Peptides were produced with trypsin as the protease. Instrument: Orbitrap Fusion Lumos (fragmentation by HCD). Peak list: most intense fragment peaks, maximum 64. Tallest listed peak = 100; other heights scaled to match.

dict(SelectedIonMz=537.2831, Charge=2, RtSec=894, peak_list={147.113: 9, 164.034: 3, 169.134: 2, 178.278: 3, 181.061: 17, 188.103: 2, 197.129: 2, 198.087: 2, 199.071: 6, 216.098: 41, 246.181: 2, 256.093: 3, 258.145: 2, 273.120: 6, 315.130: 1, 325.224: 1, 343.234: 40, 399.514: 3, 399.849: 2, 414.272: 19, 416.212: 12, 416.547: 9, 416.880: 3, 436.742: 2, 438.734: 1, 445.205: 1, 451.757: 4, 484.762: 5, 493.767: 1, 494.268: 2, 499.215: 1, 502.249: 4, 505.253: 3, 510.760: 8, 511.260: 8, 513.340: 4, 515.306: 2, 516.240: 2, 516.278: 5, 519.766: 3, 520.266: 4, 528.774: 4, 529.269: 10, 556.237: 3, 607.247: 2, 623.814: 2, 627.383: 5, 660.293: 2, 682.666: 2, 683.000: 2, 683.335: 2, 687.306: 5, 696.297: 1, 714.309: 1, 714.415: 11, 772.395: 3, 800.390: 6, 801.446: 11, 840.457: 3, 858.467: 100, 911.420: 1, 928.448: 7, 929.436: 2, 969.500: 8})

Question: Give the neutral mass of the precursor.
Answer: 1072.552 Da, from (m/z − 1.00728) × 2.

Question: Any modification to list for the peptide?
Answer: The answer is no.

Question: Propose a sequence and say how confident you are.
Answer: SQGSSNVAPVK, probability 0.99

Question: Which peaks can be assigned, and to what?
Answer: 147.113 y1, 169.134 PV-CO internal, 188.103 a2, 197.129 PV internal, 198.087 b2-H2O, 199.071 b2-NH3, 216.098 b2, 246.181 y2, 256.093 b3-NH3, 273.120 b3, 325.224 y3-H2O, 343.234 y3, 414.272 y4, 484.762 y10-H2O^2+, 493.767 y10^2+, 494.268 y10^2+ 13C, 513.340 y5, 528.774 precursor-NH3^2+, 627.383 y6, 660.293 b7, 714.309 b8-NH3, 714.415 y7, 801.446 y8, 840.457 y9-H2O, 858.467 y9, 969.500 y10-NH3